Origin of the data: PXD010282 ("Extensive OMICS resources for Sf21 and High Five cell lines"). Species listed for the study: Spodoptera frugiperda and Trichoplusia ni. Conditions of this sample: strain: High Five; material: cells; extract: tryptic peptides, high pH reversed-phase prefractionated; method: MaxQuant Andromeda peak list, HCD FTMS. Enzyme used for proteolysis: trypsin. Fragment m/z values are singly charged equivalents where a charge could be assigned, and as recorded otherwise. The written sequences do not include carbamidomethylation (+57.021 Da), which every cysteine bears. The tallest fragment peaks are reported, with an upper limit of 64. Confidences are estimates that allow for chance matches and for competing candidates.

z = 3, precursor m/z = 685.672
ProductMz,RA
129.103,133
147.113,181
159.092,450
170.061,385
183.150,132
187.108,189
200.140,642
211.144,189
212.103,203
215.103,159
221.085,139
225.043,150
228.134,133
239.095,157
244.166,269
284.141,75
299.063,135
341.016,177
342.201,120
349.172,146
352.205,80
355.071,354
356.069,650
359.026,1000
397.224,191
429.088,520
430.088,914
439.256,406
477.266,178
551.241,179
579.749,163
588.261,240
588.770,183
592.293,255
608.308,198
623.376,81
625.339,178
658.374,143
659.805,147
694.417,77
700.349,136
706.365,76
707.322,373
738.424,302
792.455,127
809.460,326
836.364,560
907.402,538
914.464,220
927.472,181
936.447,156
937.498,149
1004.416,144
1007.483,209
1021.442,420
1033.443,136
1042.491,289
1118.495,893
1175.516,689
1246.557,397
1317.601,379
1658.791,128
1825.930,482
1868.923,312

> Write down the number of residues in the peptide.
Residue count: 19.

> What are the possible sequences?
  WPILDIAAGPNAEDDKSDK: almost certain

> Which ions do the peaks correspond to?
- y1, 147.113
- y3, 349.172
- y4, 477.266
- y5, 592.293
- y6, 707.322
- y7, 836.364
- y8, 907.402
- y9, 1021.442
- y10, 1118.495
- y11, 1175.516
- y11^2+, 588.261
- y12, 1246.557
- y13, 1317.601
- y16, 1658.791
- y18, 1868.923
- b2, 284.141
- b3, 397.224
- b5, 625.339
- b6, 738.424
- b7, 809.460
- y1-18, 129.103
- y9-17, 1004.416
- y10-17^2+, 551.241
- y11-17^2+, 579.749
- internal PI-28, 183.150
- internal PI, 211.144
- internal PN, 212.103
- internal ILD, 342.201
- internal PILD, 439.256
- internal PILDIA, 623.376
- imm. W, 159.092

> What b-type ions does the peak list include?
b2, b3, b5, b6 and b7.

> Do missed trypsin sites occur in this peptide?
Cleavage was missed after K16, for a total of 1.